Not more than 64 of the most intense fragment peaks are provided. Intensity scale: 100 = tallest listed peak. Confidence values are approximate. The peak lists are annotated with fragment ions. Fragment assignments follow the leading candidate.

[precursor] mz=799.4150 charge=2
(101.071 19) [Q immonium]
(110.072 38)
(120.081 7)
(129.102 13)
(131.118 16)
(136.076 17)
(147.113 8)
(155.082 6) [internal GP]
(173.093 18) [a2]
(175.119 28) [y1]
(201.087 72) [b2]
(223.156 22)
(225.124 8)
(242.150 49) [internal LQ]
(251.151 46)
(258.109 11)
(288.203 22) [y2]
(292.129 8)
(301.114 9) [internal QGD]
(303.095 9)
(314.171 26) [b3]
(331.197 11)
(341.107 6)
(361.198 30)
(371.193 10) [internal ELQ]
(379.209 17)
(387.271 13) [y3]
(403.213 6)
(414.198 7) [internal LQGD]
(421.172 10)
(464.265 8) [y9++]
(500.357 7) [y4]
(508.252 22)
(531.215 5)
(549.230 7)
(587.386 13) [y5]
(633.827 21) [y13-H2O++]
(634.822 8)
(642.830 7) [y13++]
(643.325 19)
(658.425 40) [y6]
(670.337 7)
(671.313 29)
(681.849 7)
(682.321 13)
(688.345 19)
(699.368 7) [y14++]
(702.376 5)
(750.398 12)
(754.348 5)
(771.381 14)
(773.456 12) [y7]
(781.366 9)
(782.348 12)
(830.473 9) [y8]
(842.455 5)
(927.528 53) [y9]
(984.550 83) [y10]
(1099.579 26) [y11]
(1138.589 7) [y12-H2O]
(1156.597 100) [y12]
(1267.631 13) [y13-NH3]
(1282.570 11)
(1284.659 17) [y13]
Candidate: AELQGDGPGDASLVLR (high, 99%)
Modifications: none
Mass error: +2.9 ppm
Backbone bonds with an ion: 14 of 15
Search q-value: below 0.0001
Species: Homo sapiens
Observed mass: 1596.815 Da
Stretches of unproven order: A1-E2

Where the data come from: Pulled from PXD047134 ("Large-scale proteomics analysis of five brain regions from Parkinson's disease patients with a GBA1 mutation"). organism=Homo sapiens. Sample conditions: material: brain tissue; clinical group: idiopathic Parkinson's disease. Proteins were subjected to digestion with trypsin. How were the spectra acquired? On Q Exactive HF, using HCD.